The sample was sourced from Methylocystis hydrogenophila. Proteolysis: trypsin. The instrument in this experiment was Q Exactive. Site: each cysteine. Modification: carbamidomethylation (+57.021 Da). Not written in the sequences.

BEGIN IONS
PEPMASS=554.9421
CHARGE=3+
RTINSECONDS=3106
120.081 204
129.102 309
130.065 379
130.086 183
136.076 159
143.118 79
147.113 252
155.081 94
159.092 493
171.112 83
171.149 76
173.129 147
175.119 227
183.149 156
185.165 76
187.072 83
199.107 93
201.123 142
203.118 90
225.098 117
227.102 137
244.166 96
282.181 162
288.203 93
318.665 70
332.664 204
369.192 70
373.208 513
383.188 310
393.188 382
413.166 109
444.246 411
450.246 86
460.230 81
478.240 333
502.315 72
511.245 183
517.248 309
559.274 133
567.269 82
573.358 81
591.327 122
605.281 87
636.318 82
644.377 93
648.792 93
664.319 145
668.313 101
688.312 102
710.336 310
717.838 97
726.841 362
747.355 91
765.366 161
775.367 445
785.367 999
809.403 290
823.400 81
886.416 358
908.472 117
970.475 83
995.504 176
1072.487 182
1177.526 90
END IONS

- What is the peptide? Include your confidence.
  LPGVSHWTPEDAPEK - secure, 99%

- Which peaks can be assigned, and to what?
  y1-H2O at 129.102, y1-NH3 at 130.086, y1 at 147.113, int. PG at 155.081, Imm-W at 159.092, int. TP-CO at 171.112, a2 at 183.149, int. DA at 187.072, int. TP at 199.107, int. SH at 225.098, int. PE at 227.102, y3 at 373.208, y7(2+) at 393.188, int. PEDA at 413.166, y4 at 444.246, int. PGVSH at 478.240, y14(3+) at 517.248, y5 at 559.274, b6 at 591.327, y10(2+) at 605.281, y11(2+) at 648.792, int. PGVSHW at 664.319, y6 at 688.312, y13-H2O(2+) at 717.838, y13(2+) at 726.841, y14(2+) at 775.367, y7 at 785.367, y8 at 886.416, y9 at 1072.487
Further peaks fit a co-eluting peptide: ISVVGYEDVK, charge 2, m/z 554.80; its peaks: b2 at 201.123, y6 at 710.336, y7 at 809.403, y8 at 908.472, y9 at 995.504